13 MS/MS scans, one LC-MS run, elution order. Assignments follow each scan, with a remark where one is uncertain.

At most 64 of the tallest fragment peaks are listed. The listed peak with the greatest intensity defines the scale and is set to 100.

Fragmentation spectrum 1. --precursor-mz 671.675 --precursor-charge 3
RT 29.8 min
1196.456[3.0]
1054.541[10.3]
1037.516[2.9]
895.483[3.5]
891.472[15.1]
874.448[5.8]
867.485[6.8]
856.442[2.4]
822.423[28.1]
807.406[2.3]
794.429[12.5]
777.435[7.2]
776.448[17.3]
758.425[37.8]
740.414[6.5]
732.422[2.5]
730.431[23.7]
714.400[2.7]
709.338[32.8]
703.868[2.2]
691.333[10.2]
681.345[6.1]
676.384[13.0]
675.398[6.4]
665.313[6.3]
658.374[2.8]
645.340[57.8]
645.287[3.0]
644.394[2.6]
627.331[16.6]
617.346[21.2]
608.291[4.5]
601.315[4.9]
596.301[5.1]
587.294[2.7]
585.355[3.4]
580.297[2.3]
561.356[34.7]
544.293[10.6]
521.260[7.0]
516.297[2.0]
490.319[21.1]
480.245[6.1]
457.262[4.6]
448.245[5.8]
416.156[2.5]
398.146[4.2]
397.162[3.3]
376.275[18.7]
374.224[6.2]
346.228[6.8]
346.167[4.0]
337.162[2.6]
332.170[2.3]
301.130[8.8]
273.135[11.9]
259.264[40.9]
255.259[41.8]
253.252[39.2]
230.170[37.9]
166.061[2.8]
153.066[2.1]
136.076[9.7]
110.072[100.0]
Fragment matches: H immonium at 110.072; b5-CH4SO+ at 645.340; whole tag at 230.170; b6-CH4SO+ at 758.425; y3+ at 561.356; b5+ at 709.338; b6+ at 822.423; y2+ at 490.319; y1+ at 376.275; y6+ at 891.472; y4+ at 676.384; a6+ at 794.429; internal-HY-CO at 273.135; b4-CH4SO+ at 544.293; y7+ at 1054.541; b5-H2O+ at 691.333; Y immonium at 136.076; internal-HY at 301.130; y5+ at 777.435; b3+ at 521.260; a2+ at 346.228; b2+ at 374.224; a5+ at 681.345; b7++ at 480.245; y6-NH3+ at 874.448; y8++ at 596.301; b3-CH4SO+ at 457.262; b4+ at 608.291; b7-CH4SO+ at 895.483; y7-NH3+ at 1037.516; y4-H2O+ at 658.374; y8-H2O++ at 587.294; a4+ at 580.297
Assignment: [TMT6plex]-GSM[Oxidation]STIHYNTN[Deamidated]ANK[TMT6plex]
Match probability: 0.60
Not ruled out: [TMT6plex]-GSM[Oxidation]STIHYN[Deamidated]TNANK[TMT6plex] (0.35)

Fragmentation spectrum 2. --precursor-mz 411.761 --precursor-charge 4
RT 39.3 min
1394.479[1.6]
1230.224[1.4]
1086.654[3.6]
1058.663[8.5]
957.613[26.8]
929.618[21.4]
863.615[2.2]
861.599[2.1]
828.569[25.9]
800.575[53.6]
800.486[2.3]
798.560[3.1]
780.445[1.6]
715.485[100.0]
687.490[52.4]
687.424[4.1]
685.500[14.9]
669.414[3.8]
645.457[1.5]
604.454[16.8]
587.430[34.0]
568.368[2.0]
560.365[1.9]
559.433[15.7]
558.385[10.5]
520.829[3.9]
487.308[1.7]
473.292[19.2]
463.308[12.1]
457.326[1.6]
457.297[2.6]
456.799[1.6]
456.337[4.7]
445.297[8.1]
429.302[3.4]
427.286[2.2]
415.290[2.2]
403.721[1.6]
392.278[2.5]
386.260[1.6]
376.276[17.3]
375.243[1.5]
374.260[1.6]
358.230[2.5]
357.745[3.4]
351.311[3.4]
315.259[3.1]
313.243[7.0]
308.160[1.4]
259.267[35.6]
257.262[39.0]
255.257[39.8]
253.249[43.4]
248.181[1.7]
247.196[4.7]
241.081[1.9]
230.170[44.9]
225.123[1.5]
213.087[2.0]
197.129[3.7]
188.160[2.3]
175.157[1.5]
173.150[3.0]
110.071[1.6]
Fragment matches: b2+ at 715.485; a3+ at 800.575; a2+ at 687.490; whole tag at 230.170; b1+ at 587.430; b4+ at 957.613; b3+ at 828.569; a4+ at 929.618; y1+ at 376.276; a1+ at 559.433; y3+ at 558.385; a5+ at 1058.663; y2+ at 445.297; y4+ at 687.424; y4-H2O+ at 669.414; b5+ at 1086.654; y2-H2O+ at 427.286
Assignment: [TMT6plex]-K[TMT6plex]QIEELS[Dehydrated]K[TMT6plex]
Match probability: 0.85
Not ruled out: anything else (0.15)
Calculated mass: 1643.0226 Da

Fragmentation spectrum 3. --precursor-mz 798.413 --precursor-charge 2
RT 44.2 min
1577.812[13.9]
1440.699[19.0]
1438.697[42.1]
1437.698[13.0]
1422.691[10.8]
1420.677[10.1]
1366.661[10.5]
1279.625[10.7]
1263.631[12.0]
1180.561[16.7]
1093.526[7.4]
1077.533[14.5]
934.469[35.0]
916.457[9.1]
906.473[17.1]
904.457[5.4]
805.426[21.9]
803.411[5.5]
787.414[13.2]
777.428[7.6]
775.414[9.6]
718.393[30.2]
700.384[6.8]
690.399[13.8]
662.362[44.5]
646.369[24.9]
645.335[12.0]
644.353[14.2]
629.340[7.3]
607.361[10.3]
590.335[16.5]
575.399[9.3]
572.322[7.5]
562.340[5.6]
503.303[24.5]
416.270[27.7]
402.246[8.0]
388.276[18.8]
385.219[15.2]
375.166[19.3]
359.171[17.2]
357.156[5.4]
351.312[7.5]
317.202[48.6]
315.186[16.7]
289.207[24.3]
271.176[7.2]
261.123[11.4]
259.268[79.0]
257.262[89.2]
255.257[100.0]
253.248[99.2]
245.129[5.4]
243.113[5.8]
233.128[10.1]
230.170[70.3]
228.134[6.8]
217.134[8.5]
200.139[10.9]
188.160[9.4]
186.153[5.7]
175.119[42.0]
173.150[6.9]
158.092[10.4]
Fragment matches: whole tag at 230.170; b1+ at 317.202; y5+ at 662.362; y1+ at 175.119; b7+ at 934.469; b5+ at 718.393; b2+ at 416.270; b3+ at 503.303; a1+ at 289.207; b6+ at 805.426; internal-P[Oxidation]FN at 375.166; a2+ at 388.276; a7+ at 906.473; y10+ at 1180.561; b4+ at 590.335; y3-NH3+ at 385.219; a5+ at 690.399; b6-H2O+ at 787.414; y5-NH3+ at 645.335; y11+ at 1279.625; y1-NH3+ at 158.092; b7-H2O+ at 916.457; y3+ at 402.246; a6+ at 777.428; b4-H2O+ at 572.322; y9+ at 1093.526; y2-NH3+ at 271.176; b5-H2O+ at 700.384; a4+ at 562.340
Assignment: [TMT6plex]-SVSSQSEP[Oxidation]FNLR
Match probability: 0.75
Not ruled out: anything else (0.25)

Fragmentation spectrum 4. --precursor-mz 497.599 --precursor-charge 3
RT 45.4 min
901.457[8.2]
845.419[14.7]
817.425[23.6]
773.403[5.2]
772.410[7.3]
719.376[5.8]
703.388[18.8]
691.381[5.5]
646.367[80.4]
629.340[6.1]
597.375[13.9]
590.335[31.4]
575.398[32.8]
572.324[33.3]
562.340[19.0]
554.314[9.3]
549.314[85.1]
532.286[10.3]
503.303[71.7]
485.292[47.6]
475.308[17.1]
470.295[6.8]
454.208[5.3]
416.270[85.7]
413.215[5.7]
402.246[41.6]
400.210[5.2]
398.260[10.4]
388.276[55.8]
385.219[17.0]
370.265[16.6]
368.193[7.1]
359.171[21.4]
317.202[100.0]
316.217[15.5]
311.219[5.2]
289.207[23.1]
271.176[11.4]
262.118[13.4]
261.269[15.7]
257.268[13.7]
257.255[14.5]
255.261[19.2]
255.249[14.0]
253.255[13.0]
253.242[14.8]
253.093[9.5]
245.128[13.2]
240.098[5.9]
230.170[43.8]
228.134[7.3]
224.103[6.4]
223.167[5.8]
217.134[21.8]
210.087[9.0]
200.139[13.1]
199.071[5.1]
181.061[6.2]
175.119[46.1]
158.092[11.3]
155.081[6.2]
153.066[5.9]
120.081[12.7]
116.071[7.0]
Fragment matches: b1+ at 317.202; b2+ at 416.270; y4+ at 549.314; y5+ at 646.367; b3+ at 503.303; a2+ at 388.276; b3-H2O+ at 485.292; y1+ at 175.119; whole tag at 230.170; y3+ at 402.246; b4-H2O+ at 572.324; b4+ at 590.335; a7+ at 817.425; a1+ at 289.207; internal-PF-CO at 217.134; internal-PFN at 359.171; a4+ at 562.340; y6+ at 703.388; a3+ at 475.308; y3-NH3+ at 385.219; b7+ at 845.419; internal-FN at 262.118; internal-PF at 245.128; internal-NL-CO at 200.139; F immonium at 120.081; y2-NH3+ at 271.176; y1-NH3+ at 158.092; b2-H2O+ at 398.260; y4-NH3+ at 532.286; y8+ at 901.457; internal-NL at 228.134; y7+ at 772.410; internal-S[Dehydrated]GP at 224.103; internal-ES[Dehydrated]-H2O at 181.061; internal-GP at 155.081; y5-NH3+ at 629.340; b5+ at 719.376; a5+ at 691.381; internal-ES[Dehydrated] at 199.071
Assignment: [TMT6plex]-SVSSES[Dehydrated]GPFNLR
Match probability: 0.85
Not ruled out: anything else (0.15)
Calculated mass: 1489.7728 Da

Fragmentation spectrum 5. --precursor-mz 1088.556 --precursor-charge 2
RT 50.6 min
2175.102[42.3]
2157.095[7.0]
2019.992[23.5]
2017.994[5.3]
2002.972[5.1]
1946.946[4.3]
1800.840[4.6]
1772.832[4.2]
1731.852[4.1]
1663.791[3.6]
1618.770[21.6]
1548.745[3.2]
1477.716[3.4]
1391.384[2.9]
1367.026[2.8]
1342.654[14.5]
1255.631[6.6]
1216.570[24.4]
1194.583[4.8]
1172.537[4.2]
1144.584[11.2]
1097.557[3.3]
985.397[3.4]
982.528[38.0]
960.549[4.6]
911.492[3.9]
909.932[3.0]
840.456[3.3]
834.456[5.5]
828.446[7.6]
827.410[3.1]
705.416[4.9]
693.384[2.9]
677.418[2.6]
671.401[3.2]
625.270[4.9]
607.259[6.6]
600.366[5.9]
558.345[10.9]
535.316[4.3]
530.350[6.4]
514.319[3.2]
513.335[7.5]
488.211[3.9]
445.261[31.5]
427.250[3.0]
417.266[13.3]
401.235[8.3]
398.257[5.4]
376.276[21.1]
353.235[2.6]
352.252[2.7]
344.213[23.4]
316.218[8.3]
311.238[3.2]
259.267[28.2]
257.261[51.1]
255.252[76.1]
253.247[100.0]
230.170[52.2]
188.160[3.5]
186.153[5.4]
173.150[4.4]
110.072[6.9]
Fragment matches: none made
Assignment: none found

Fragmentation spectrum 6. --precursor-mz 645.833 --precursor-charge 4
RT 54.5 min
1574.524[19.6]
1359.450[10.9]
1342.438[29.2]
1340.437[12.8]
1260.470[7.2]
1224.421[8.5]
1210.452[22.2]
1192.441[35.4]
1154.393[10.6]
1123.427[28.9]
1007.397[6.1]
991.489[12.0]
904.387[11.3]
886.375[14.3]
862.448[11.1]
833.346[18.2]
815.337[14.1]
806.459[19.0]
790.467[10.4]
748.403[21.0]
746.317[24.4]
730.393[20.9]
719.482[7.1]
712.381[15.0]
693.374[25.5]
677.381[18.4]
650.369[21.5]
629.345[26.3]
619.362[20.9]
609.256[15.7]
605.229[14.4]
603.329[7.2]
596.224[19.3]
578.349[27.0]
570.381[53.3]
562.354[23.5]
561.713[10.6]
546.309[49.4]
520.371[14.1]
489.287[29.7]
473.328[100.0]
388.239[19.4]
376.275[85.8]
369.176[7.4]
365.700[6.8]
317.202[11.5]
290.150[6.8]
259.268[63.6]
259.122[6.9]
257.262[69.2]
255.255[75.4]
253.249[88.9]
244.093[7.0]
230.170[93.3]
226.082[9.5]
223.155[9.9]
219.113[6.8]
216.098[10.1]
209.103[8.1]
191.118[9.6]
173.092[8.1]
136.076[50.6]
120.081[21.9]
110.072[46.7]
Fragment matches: whole tag at 230.170; y1+ at 376.275; b4+ at 546.309; H immonium at 110.072; b3+ at 489.287; y2+ at 578.349; b5-H2O+ at 629.345; y3+ at 693.374; F immonium at 120.081; b6+ at 748.403; b6-H2O+ at 730.393; b2+ at 388.239; y4+ at 806.459; b8+ at 991.489; b1+ at 317.202; b7+ at 862.448; internal-AAF at 290.150
Assignment: [TMT6plex]-SATGTTNETAAFANAHIDW[Oxidation]K[TMT6plex]
Match probability: 0.40
Not ruled out: [TMT6plex]-SATGTTNETAAFANAH[Oxidation]IDWK[TMT6plex] (0.25); anything else (0.35)

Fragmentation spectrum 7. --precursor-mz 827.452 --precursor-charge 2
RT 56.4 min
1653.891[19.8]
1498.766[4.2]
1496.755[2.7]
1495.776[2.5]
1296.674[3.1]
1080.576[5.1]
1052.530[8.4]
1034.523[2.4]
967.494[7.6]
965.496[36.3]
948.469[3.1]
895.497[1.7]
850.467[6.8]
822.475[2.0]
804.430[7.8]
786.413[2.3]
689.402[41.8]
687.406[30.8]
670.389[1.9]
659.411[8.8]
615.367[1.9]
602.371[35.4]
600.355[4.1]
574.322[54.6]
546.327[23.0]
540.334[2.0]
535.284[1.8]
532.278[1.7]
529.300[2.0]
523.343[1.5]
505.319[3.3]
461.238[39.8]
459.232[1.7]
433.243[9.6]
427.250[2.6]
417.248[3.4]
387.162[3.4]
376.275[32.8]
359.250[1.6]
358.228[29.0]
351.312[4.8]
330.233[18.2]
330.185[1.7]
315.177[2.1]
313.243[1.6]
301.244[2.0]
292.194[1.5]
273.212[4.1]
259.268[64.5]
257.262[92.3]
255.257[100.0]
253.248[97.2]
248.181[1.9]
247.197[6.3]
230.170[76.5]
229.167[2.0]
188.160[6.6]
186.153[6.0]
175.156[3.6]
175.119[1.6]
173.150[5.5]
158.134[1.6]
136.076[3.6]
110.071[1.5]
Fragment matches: whole tag at 230.170; b3+ at 574.322; y4+ at 689.402; b2+ at 461.238; b6+ at 965.496; y3+ at 602.371; y1+ at 376.275; b4+ at 687.406; b1+ at 358.228; a3+ at 546.327; precursor+ at 1653.891; a1+ at 330.233; a2+ at 433.243; a4+ at 659.411; b7+ at 1052.530; y5+ at 804.430; y6+ at 967.494; b5+ at 850.467; y7+ at 1080.576; Y immonium at 136.076; y2+ at 505.319; b6-NH3+ at 948.469; y9+ at 1296.674; b7-H2O+ at 1034.523; y5-H2O+ at 786.413; a5+ at 822.475; internal-CLI at 330.185; y7-NH3++ at 532.278; y1-NH3+ at 359.250
Assignment: [+229.1629]-QCLIYDSPEK[+229.1629]
Match probability: 0.90

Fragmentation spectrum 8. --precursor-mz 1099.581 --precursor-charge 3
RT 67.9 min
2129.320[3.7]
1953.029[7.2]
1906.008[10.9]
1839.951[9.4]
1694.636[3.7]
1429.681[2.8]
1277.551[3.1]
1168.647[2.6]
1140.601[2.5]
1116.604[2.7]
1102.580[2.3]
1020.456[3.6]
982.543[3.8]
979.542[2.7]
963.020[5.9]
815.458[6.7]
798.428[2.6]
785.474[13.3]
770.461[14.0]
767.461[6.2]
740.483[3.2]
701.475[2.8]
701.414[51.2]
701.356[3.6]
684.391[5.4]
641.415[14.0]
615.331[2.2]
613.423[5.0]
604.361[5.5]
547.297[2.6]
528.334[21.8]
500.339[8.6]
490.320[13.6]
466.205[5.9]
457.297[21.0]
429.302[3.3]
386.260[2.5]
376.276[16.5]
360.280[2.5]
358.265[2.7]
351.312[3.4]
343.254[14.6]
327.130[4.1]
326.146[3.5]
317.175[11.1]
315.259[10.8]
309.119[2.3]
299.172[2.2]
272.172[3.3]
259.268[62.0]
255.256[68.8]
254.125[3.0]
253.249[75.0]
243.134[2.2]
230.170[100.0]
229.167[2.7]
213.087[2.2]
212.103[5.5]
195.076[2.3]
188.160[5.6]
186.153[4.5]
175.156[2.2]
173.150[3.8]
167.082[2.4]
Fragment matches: none made
Assignment: unassigned

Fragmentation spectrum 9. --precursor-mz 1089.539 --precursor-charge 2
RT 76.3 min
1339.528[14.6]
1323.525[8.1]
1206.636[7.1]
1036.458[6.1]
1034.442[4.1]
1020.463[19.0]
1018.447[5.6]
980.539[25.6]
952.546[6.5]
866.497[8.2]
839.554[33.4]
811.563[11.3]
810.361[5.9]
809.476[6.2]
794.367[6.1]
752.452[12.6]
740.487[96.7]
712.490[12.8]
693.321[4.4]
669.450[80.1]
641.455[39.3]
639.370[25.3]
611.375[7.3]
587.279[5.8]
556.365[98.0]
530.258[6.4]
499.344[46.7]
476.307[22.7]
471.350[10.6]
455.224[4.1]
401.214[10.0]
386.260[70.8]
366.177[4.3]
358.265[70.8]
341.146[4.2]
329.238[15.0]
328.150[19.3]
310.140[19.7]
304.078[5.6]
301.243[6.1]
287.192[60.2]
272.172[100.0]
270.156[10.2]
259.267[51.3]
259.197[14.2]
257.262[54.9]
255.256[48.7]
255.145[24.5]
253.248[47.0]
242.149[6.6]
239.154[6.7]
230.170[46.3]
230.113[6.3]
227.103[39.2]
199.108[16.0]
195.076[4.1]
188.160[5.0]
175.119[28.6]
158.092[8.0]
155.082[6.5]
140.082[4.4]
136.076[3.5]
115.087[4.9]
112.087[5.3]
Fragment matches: y2+ at 272.172; b4+ at 556.365; b6+ at 740.487; b5+ at 669.450; b2+ at 386.260; a2+ at 358.265; b1+ at 287.192; b3+ at 499.344; whole tag at 230.170; a5+ at 641.455; internal-PE at 227.103; b7+ at 839.554; y1+ at 175.119; y2-NH3+ at 255.145; internal-PET-H2O at 310.140; internal-PET at 328.150; y8+ at 1020.463; internal-PE-CO at 199.108; y11+ at 1339.528; a1+ at 259.197; a6+ at 712.490; a7+ at 811.563; a3+ at 471.350; y3+ at 401.214; y1-NH3+ at 158.092; internal-GLA at 242.149; y4+ at 530.258; y6+ at 794.367; internal-GC[+45.9877]P at 304.078; R-NH3 immonium at 112.087; y5+ at 693.321; Y immonium at 136.076
Assignment: [+229.1629]-GVLGLAVP[+15.9949]GC[+45.9877]PETYEEPR
Match probability: 0.35
Not ruled out: anything else (0.65)

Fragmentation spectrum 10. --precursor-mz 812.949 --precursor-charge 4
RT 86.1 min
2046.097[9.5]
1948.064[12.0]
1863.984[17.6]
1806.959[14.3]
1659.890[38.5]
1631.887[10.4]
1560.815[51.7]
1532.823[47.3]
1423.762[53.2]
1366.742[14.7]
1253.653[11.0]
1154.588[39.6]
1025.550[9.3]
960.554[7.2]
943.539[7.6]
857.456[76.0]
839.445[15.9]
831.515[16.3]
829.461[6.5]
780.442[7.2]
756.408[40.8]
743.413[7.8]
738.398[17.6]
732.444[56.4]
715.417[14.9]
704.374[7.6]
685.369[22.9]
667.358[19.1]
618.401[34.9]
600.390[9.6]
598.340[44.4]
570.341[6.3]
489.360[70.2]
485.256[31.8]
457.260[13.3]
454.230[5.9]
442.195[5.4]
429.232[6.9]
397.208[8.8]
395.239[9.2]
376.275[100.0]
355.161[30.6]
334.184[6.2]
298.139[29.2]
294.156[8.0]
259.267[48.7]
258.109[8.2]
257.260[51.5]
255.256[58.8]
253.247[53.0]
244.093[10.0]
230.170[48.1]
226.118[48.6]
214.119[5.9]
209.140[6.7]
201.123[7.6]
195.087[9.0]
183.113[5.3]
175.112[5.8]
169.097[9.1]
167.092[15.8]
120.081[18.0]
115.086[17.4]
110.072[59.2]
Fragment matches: y1+ at 376.275; b7+ at 857.456; y2+ at 489.360; H immonium at 110.072; y4+ at 732.444; b13+ at 1423.762; b14+ at 1560.815; internal-PQ at 226.118; whole tag at 230.170; a14+ at 1532.823; b4+ at 598.340; b6+ at 756.408; b10+ at 1154.588; b15+ at 1659.890; y3+ at 618.401; b3+ at 485.256; internal-PQE at 355.161; internal-PAE at 298.139; b5+ at 685.369; b5-H2O+ at 667.358; F immonium at 120.081; b6-H2O+ at 738.398; b17+ at 1863.984; y5+ at 831.515; b7-H2O+ at 839.445; internal-GH-CO at 167.092; y4-NH3+ at 715.417; b12+ at 1366.742; b16+ at 1806.959; a3+ at 457.260; b11+ at 1253.653; a15+ at 1631.887; internal-NE at 244.093; y3-H2O+ at 600.390; b19-H2O+ at 2046.097; b9+ at 1025.550; internal-PA at 169.097; internal-GH at 195.087; internal-PAEV at 397.208; internal-QE at 258.109; internal-GHV at 294.156; internal-IS at 201.123; y6+ at 960.554; a7+ at 829.461; a4+ at 570.341; internal-PQEV at 454.230; internal-VN at 214.119; internal-SPQE at 442.195; internal-IS-H2O at 183.113
Assignment: [TMT6plex]-D[Dehydrated]SAISATPAEVLGHVFGLSPQEVNELK[TMT6plex]
Match probability: 0.55
Not ruled out: [TMT6plex]-DS[Dehydrated]AISATPAEVLGHVFGLSPQEVNELK[TMT6plex] (0.30)

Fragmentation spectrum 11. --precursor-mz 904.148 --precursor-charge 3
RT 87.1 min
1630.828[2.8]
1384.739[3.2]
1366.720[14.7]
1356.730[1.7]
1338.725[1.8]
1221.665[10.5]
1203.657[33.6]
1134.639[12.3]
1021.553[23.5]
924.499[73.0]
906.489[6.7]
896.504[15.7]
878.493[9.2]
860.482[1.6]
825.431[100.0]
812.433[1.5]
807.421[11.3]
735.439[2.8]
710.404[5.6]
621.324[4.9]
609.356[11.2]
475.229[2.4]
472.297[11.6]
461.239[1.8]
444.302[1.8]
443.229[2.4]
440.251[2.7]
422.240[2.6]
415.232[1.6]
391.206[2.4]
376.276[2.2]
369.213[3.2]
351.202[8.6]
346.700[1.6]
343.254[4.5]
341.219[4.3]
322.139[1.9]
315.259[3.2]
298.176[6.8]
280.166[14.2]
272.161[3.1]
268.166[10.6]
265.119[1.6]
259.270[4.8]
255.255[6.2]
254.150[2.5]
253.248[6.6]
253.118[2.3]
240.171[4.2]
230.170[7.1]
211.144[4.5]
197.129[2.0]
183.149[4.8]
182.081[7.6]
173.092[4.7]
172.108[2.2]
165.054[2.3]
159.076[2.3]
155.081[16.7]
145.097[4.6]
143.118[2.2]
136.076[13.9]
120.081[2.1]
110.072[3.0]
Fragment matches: b5+ at 825.431; b6+ at 924.499; b9-H2O+ at 1203.657; b7+ at 1021.553; internal-PG at 155.081; a6+ at 896.504; b10-H2O+ at 1366.720; internal-PLS-H2O at 280.166; Y immonium at 136.076; b8+ at 1134.639; b2+ at 472.297; b5-H2O+ at 807.421; b3+ at 609.356; internal-PGL at 268.166; b9+ at 1221.665; y1+ at 182.081; whole tag at 230.170; internal-PLS at 298.176; b6-H2O+ at 906.489; b4+ at 710.404; y6+ at 621.324; internal-PL-CO at 183.149; internal-TA at 173.092; internal-TA-CO at 145.097; internal-PL at 211.144; b1+ at 343.254; internal-GILG at 341.219; internal-LGTP at 369.213; a1+ at 315.259; b10+ at 1384.739; internal-TGI at 272.161; H immonium at 110.072; b12-H2O+ at 1630.828; internal-PGLTA at 440.251; internal-TGI-H2O at 254.150; y2+ at 253.118; internal-TG at 159.076; internal-VP at 197.129; internal-YTG at 322.139; internal-PLSY at 461.239; a2+ at 444.302; a10+ at 1356.730; internal-YT at 265.119; b4-H2O++ at 346.700
Assignment: [TMT6plex]-IEHTDVPLSYYTGILGTPGLTAY
Match probability: 0.99
Calculated mass: 2709.4104 Da

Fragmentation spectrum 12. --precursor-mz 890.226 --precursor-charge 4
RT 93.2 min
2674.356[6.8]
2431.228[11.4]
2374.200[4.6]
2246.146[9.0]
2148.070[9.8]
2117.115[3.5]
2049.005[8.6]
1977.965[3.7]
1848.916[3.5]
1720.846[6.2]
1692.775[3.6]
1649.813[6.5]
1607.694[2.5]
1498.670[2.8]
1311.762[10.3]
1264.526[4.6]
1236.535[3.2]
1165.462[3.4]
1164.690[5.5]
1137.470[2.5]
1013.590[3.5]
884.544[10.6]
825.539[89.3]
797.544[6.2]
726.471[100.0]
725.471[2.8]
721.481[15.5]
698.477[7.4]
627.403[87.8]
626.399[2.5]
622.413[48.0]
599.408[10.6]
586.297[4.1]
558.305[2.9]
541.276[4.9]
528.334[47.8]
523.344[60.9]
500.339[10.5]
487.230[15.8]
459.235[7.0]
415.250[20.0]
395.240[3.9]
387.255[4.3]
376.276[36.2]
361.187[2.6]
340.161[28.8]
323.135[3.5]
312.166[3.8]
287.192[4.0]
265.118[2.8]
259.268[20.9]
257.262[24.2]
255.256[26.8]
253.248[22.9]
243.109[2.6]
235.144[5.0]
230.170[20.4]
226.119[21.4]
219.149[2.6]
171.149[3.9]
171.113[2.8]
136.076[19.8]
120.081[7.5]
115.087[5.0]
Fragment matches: b5+ at 726.471; b6+ at 825.539; b4+ at 627.403; y2+ at 523.344; y3+ at 622.413; b3+ at 528.334; y1+ at 376.276; internal-PQN at 340.161; internal-PQ at 226.119; whole tag at 230.170; b2+ at 415.250; Y immonium at 136.076; internal-PQNF at 487.230; y4+ at 721.481; a4+ at 599.408; y5+ at 884.544; a3+ at 500.339; b10+ at 1311.762; y17+ at 2148.070; b19+ at 2246.146; y16+ at 2049.005; F immonium at 120.081; a5+ at 698.477; b23+ at 2674.356; y12+ at 1649.813; y13+ at 1720.846; a6+ at 797.544; b9+ at 1164.690; a2+ at 387.255; internal-PQNFV at 586.297; b1+ at 287.192; y15+ at 1977.965; y6+ at 1013.590; y14+ at 1848.916; internal-VA at 171.113; internal-QN at 243.109; internal-NFV at 361.187
Assignment: [TMT6plex]-GQLVVVPQNFVVAEQAGEEEGLEYVVFK[TMT6plex] + a sodium ion in place of a proton (+21.982 Da) (site open)
Match probability: 0.90

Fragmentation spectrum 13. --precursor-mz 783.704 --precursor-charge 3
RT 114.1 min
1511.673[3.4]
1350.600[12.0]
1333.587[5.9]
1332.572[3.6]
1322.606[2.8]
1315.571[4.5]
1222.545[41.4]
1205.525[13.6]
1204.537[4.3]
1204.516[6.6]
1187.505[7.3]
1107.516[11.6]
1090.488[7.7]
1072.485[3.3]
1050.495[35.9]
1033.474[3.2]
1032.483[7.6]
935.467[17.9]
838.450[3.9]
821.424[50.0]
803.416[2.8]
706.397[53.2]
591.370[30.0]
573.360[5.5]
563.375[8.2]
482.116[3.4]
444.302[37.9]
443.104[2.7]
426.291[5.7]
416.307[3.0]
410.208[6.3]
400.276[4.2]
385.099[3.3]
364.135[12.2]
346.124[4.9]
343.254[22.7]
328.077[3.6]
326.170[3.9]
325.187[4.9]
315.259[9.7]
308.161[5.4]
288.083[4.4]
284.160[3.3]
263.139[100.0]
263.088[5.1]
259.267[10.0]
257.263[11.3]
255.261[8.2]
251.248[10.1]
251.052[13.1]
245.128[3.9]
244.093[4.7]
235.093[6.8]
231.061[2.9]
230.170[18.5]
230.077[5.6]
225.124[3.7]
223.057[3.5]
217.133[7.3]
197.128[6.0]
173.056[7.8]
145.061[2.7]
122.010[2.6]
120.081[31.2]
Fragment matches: y2+ at 263.139; b4+ at 706.397; b5+ at 821.424; b9+ at 1222.545; b2+ at 444.302; b7+ at 1050.495; F immonium at 120.081; b3+ at 591.370; b1+ at 343.254; whole tag at 230.170; b6+ at 935.467; b9-NH3+ at 1205.525; internal-TC[+45.9877] at 251.052; internal-LTC[+45.9877] at 364.135; b10+ at 1350.600; b8+ at 1107.516; a1+ at 315.259; a3+ at 563.375; internal-DG at 173.056; b8-NH3+ at 1090.488; b7-H2O+ at 1032.483; internal-C[+45.9877]I-CO at 235.093; y3+ at 410.208; b2-H2O+ at 426.291; internal-DN at 230.077; b3-H2O+ at 573.360; internal-C[+45.9877]I at 263.088; internal-LTC[+45.9877]-H2O at 346.124; internal-DQ at 244.093; internal-DGD at 288.083; b9-H2O+ at 1204.537; y2-H2O+ at 245.128; internal-TC[+45.9877]-CO at 223.057; b7-NH3+ at 1033.474; a2+ at 416.307; internal-DD at 231.061; a10+ at 1322.606; b5-H2O+ at 803.416; internal-DG-CO at 145.061
Assignment: [+229.1629]-LTFDDNDGDQLTC[+45.9877]IIFPF
Match probability: 0.90

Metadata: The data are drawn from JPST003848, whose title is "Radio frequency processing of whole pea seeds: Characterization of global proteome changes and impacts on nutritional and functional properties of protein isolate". The biological source of the sample is Lathyrus oleraceus subsp. oleraceus. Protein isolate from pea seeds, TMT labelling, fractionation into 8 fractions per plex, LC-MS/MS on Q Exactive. Sample conditions: material: seed protein isolate. Proteins were cut into peptides with trypsin. Source instrument: Q Exactive.